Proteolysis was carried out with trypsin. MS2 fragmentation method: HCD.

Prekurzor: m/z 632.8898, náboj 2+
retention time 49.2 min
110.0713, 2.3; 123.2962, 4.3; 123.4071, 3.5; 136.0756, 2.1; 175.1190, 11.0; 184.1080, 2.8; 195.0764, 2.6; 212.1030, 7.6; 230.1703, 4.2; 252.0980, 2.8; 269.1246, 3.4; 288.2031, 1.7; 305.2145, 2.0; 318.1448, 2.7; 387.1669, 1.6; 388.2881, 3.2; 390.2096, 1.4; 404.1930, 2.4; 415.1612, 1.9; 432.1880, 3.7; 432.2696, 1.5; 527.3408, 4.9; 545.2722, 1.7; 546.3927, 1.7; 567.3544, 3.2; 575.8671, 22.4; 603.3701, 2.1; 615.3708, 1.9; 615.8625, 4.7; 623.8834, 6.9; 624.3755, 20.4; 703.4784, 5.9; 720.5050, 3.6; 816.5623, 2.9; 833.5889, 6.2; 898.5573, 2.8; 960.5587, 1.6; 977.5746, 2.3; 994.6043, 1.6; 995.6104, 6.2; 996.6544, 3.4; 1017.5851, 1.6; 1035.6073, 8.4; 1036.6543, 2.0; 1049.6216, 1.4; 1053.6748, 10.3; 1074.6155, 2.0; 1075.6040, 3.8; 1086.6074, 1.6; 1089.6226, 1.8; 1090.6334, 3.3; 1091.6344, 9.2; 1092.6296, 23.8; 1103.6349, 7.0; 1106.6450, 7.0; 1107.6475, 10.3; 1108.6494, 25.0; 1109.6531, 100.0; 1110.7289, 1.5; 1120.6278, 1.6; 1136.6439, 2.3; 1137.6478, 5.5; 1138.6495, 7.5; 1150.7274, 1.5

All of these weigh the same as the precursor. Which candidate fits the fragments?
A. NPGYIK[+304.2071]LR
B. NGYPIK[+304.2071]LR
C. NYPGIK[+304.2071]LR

Candidate A. Matches among the b and y ions: 14 for A, 9 for B and 9 for C.

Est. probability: 98%
Assignments: y7++ at 575.8671; p-NH3++ at 624.3755; y1 at 175.1190; y6 at 1053.6748; b2 at 212.1030; p-H2O++ at 623.8834; y4 at 833.5889; y3-NH3 at 703.4784; y6++ at 527.3408; b4 at 432.1880; y3 at 720.5050; b3 at 269.1246; y5 at 996.6544; y7-NH3++ at 567.3544; y4-NH3 at 816.5623; b3-NH3 at 252.0980; a2 at 184.1080; internal PGY at 318.1448; b2-NH3 at 195.0764; a4 at 404.1930; b6 at 977.5746; Imm-Y at 136.0756; whole tag at 305.2145; y6-NH3 at 1036.6543; b4-NH3 at 415.1612; y2 at 288.2031; b5 at 545.2722; y7 at 1150.7274